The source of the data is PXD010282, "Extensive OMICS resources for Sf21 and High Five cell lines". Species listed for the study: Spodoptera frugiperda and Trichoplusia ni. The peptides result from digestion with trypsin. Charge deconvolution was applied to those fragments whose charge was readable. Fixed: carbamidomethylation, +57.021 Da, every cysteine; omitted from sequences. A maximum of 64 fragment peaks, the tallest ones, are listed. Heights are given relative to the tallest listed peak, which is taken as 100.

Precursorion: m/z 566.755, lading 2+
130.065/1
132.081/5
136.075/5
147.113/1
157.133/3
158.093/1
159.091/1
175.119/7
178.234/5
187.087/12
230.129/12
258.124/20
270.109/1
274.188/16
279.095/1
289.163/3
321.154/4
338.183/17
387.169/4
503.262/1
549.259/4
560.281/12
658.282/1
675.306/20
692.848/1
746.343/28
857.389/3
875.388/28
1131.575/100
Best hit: AWEAN[+0.9840]GGGDVR, 0.99
Modifications: deamidation on N5
Molecular formula: C47H69N15O18
Monoisotopic mass: 1131.4945 Da
Matched intensity: 48%
Bond coverage: 7 of 10
Observed mass: 1131.495 Da
Stretches of unproven order: A1-W2, G7-D9
Ions assigned:
- y(1)-NH3+, 158.093
- Imm-W, 159.091
- y(1)+, 175.119
- a(2)+, 230.129
- b(2)+, 258.124
- y(2)+, 274.188
- b(3)+, 387.169
- y(5)+, 503.262
- y(6)+, 560.281
- y(7)-NH3+, 658.282
- y(7)+, 675.306
- y(8)+, 746.343
- y(9)+, 875.388